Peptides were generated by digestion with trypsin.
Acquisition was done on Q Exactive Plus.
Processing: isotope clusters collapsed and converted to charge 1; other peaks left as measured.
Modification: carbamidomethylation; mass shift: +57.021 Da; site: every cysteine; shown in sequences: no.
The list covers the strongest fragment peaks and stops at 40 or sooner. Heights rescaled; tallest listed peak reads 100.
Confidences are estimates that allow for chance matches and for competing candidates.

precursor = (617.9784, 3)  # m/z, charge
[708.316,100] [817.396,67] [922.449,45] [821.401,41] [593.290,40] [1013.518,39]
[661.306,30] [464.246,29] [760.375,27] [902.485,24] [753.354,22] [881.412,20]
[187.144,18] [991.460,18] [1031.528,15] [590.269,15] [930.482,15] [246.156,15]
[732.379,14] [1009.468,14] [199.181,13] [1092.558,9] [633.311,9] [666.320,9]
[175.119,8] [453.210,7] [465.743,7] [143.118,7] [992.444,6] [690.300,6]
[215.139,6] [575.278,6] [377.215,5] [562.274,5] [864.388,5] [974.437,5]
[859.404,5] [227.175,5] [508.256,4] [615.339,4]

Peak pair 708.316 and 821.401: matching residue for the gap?
gap=113.085; residue=leucine or isoleucine (L/I); residue mass=113.084

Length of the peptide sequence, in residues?
Residues: 17.

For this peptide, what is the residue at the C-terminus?
Arginine (R).

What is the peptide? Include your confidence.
{"SDIHHAVGITLDESTTR": "very strong"}

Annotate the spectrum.
175.119 -> y1; 187.144 -> internal IT-CO; 215.139 -> internal IT; 377.215 -> y3; 453.210 -> b4; 464.246 -> y4; 465.743 -> b9^2; 562.274 -> a5; 575.278 -> y5-H2O; 590.269 -> b5; 593.290 -> y5; 633.311 -> a6; 661.306 -> b6; 690.300 -> y6-H2O; 708.316 -> y6; 732.379 -> a7; 760.375 -> b7; 817.396 -> b8; 821.401 -> y7; 902.485 -> a9; 922.449 -> y8; 930.482 -> b9; 1013.518 -> b10-H2O; 1031.528 -> b10; 1092.558 -> y10

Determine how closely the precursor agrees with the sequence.
Taking 617.9780 as the calculated m/z, the error equals +0.6 ppm.

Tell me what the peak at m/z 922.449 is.
The ion y8 gives the peak at m/z 922.449; it corresponds to the last 8 residues (TLDESTTR), charge 1+.